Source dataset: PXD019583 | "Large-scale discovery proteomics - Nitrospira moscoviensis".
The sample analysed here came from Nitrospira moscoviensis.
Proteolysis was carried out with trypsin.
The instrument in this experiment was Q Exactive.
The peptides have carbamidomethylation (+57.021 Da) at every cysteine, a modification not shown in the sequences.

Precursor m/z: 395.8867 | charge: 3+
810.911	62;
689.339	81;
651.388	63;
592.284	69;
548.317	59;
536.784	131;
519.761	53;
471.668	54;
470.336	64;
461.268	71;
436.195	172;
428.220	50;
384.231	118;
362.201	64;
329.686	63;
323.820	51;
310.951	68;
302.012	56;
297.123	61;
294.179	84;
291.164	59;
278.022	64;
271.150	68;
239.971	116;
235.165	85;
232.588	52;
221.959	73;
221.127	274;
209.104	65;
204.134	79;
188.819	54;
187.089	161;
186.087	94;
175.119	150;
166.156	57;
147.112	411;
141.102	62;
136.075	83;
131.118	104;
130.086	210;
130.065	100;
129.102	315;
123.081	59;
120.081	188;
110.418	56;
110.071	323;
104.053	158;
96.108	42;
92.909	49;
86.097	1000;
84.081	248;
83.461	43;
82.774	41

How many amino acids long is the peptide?
It has 10 residues.

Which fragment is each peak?
175.12 is y1 +R; 436.20 is y3 +TC; 592.28 is y5 +GV; 689.34 is y6 +P; 536.78 is y9++ +NRI; 384.23 is b3 +LNR; 651.39 is b6 +IPG; 86.10 is Imm-L/I

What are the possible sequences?
LNRIPGVTCR, probability 0.99

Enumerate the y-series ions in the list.
y1, y3, y5, y6 and y9.